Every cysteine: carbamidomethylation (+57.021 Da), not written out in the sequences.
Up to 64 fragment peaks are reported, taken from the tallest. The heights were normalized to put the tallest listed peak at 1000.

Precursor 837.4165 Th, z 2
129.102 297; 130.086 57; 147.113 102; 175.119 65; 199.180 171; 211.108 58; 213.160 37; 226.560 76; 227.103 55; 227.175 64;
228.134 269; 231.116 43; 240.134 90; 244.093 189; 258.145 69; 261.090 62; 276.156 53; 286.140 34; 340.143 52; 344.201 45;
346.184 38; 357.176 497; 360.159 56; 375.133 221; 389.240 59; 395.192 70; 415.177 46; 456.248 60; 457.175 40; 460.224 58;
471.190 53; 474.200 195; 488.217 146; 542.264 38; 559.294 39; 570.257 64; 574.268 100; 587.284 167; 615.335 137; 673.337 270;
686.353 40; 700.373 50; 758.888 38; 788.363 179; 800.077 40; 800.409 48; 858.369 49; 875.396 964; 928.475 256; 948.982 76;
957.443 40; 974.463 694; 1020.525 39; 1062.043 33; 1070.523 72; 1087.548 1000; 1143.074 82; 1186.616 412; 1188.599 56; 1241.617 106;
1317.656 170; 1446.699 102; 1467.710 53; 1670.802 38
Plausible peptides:
  INEMVLVSDVNNGNR: confident
Mods: none
Theoretical neutral mass: 1672.8203 Da
Precursor mass error: -1.1 ppm
Backbone bonds with an ion: 12 of 14
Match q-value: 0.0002
Protein: Aspartate 1-decarboxylase (panD, H9UDJ1)
Position in protein: 40-54
Residues whose order the peaks leave open: I1-N2, G13-N14
Fragment ions:
mz,ion
175.12,y1
346.18,y3
460.22,y4
574.27,y5
673.34,y6
788.36,y7
875.40,y8
974.46,y9
1087.55,y10
1186.62,y11
1317.66,y12
1446.70,y13
228.13,b2
357.18,b3
488.22,b4
587.28,b5
700.37,b6
858.37,y8-NH3
957.44,y9-NH3
1070.52,y10-NH3
211.11,b2-NH3
471.19,b4-NH3
570.26,b5-NH3
559.29,a5
213.16,int VL
231.12,int MV
244.09,int NE
261.09,int EM
344.20,int MVL
360.16,int EMV
375.13,int NEM
474.20,int NEMV

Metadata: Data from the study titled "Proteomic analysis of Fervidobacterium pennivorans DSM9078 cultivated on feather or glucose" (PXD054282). This sample is of Fervidobacterium pennivorans DSM 9078 origin. Protease used: trypsin. Source instrument: Orbitrap Exploris 480.